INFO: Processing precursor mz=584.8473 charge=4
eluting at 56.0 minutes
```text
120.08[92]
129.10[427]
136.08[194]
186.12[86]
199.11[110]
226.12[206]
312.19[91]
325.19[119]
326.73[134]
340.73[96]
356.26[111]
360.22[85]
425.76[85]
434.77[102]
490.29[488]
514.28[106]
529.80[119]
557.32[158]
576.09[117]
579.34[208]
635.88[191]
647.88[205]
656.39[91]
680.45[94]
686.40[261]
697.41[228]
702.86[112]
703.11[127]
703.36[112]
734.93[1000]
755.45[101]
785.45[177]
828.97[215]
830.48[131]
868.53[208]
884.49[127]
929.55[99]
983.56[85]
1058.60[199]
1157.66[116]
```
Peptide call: KKVPQVSTPTLVEVSRNLGKVG
Certainty: confident
Mods: none | Error: +0.6 ppm | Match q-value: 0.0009 | Species: Homo sapiens | Neutral mass: 2335.360 Da | Residues the ladder does not order: P4-V6, S15-L18, G19-G22
Labelled peaks: 129.10: b2++; 186.12: int. GK; 199.11: int. TP; 226.12: int. PQ; 312.19: int. PTL; 325.19: int. VPQ; 340.73: b6++; 356.26: b3; 360.22: y4; 425.76: b8-H2O++; 434.77: b8++; 490.29: y14+++; 529.80: y10++; 579.34: y11++; 635.88: y12++; 680.45: b6; 686.40: y13++; 734.93: y14++; 785.45: y15++; 828.97: y16++; 830.48: y8; 868.53: b8; 929.55: y9; 1058.60: y10; 1157.66: y11

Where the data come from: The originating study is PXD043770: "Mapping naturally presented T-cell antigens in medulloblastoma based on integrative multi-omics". The sample analysed here came from Homo sapiens. Sample details: material: brain tumor tissue; clinical group: medulloblastoma; extract: HLA class II immunoprecipitation (Tü39 and L243). No protease step here; the peptides were measured undigested. Which instrument and fragmentation? Orbitrap Fusion Lumos and HCD.